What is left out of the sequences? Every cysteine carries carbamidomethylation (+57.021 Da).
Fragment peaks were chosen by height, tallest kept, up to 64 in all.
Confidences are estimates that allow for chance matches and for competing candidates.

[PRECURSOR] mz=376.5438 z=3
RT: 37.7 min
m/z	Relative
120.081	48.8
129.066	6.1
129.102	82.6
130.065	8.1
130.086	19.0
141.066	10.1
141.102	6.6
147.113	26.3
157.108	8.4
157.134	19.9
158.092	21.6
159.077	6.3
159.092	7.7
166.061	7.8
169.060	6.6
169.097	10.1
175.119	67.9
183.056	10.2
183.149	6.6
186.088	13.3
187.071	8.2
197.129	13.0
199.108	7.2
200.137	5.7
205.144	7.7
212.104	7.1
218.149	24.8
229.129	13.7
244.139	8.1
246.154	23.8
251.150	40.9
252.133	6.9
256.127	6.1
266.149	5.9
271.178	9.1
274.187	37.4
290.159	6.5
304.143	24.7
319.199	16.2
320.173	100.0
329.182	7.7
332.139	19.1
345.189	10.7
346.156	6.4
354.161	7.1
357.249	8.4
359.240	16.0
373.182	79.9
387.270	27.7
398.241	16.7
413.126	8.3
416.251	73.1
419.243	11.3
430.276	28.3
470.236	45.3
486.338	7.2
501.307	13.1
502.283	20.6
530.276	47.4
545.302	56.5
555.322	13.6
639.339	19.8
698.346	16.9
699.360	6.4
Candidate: RSEPLDAIAR (prob. 99%)
Theoretical neutral mass: 1126.6095 Da; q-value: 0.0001; Protein: Exoribonuclease II (RNB)-family protein (Rmet_3056, Q1LIU8); Measured neutral mass: 1126.610 Da; Residues the ladder does not order: R1-S2
Peak assignments:
175.119,y1
246.154,y2
359.240,y3
430.276,y4
545.302,y5
244.139,b2
373.182,b3
470.236,b4
698.346,b6
157.108,y1-H2O
158.092,y1-NH3
229.129,y2-NH3
345.189,a3

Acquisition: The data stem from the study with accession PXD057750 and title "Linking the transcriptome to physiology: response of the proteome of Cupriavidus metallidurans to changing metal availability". Organism(s): Cupriavidus metallidurans CH34. Recorded for this sample: medium: Tris-buffered mineral salt medium with sodium gluconate. The sample was digested using trypsin. Acquisition details: instrument Orbitrap Exploris 480, fragmentation HCD.